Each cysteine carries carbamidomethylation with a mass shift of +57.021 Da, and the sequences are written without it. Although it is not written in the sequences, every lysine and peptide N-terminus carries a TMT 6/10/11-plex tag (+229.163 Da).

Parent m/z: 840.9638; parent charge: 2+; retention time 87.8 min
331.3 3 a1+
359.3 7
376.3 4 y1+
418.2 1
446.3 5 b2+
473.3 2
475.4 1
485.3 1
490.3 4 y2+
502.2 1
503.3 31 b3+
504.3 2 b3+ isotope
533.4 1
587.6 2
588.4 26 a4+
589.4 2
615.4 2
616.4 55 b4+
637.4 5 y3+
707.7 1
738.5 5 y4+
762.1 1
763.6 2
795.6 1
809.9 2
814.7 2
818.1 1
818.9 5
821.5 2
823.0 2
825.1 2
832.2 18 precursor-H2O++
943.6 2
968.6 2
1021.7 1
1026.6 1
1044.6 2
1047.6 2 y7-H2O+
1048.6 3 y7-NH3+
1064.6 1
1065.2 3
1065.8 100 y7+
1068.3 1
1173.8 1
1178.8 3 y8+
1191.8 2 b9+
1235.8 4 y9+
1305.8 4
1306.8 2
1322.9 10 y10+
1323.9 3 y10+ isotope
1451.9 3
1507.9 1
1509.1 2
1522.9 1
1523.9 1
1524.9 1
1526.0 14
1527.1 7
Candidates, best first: {"ESGIPETTFNK": "99%"}
PTMs: only the fixed ones; Mass error: -0.3 ppm; Cleavages seen: 8 of 10; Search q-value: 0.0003; Taxon: Paratrimastix pyriformis; Precursor neutral mass: 1679.913 Da; Order taken from the database: P5-T7

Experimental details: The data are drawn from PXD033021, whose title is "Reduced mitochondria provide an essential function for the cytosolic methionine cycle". Species sampled: Paratrimastix pyriformis. The sample: material: cells; tmt channels: differential centrifugation subcellular fractions (LOPIT). The digestion used trypsin. The fragmentation method was CID, and the measurements were made on Orbitrap Fusion. The fragment scans are low resolution (about ±0.5 m/z).